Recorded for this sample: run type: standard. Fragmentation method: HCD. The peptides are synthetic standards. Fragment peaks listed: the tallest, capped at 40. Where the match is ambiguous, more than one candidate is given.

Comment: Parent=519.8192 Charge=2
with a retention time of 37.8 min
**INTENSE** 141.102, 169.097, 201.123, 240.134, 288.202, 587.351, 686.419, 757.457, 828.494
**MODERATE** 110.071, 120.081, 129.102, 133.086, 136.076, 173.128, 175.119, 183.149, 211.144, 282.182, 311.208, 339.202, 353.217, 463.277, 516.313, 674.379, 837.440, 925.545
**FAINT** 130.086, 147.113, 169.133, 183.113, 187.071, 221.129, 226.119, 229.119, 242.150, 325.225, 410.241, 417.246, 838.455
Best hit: LPAAVAVELR
Assignment confidence: 0.99
Theoretical neutral mass: 1037.6233 Da
Mass error: +0.5 ppm
Share of listed intensity explained: 78%
Backbone bonds with an ion: 9 of 9
Measured neutral mass: 1037.624 Da
Residues whose order the peaks leave open: none
Peaks accounted for: y8 828.494; y7 757.457; y5 587.351; internal VE-CO 201.123; internal PAA 240.134; y6 686.419; internal PA 169.097; y2 288.202; internal PA-CO 141.102; y9 925.545; b2 211.144; y9^2 463.277; y1 175.119; a2 183.149; y4 516.313; internal PAAV 339.202; b3 282.182; b4 353.217; internal AAV 242.150; y3 417.246; internal VE 229.119; internal PAAVA 410.241; a4 325.225